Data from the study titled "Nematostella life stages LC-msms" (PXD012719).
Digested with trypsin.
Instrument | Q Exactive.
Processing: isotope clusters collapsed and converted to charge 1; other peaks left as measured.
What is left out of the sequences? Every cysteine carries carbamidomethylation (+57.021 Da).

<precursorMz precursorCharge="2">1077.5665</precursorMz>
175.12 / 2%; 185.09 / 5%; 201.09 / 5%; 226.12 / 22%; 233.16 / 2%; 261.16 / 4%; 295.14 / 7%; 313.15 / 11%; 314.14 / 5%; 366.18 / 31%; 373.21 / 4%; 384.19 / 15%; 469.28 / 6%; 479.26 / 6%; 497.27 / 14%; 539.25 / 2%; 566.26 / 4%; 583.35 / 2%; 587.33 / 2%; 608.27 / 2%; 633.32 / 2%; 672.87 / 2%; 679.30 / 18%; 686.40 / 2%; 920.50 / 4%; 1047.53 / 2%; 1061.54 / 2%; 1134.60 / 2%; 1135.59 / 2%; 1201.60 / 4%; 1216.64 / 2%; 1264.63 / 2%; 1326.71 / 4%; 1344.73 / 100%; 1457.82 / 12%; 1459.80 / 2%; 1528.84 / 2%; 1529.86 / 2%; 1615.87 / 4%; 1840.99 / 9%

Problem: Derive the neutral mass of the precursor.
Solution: 2153.118 Da, obtained as 2 × (m/z − 1.00728).

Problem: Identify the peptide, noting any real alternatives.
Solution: (ac)-AAEPQSAIPIVDFSVFGVHK
Reliability: confident

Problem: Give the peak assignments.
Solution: y5+ 587.33, y6+ 686.40, y8+ 920.50, y10+ 1134.60, y12+ 1344.73, y12++ 672.87, y13+ 1457.82, y14+ 1528.84, y15+ 1615.87, y17+ 1840.99, b2+ 185.09, b3+ 314.14, b5+ 539.25, y12-H2O+ 1326.71, b6-H2O+ 608.27, b7-H2O+ 679.30, int(AE) 201.09, int(PQ) 226.12, int(PQS-H2O) 295.14, int(PQS) 313.15, int(PQSA) 384.19, int(PQSAI) 497.27

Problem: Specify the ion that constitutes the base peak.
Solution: The peak at m/z 1344.73 belongs to y12+, i.e. the last 12 residues (PIVDFSVFGVHK), charge 1+.

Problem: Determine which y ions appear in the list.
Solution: y5, y6, y8, y10, y12, y13, y14, y15 and y17.

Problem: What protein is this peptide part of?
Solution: Non-haem dioxygenase N-terminal domain-containing protein (NEMVEDRAFT_v1g219987, A7SZI3), residues 2 to 21 (shared; other genes: 1).

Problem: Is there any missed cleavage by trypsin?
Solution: Zero missed sites.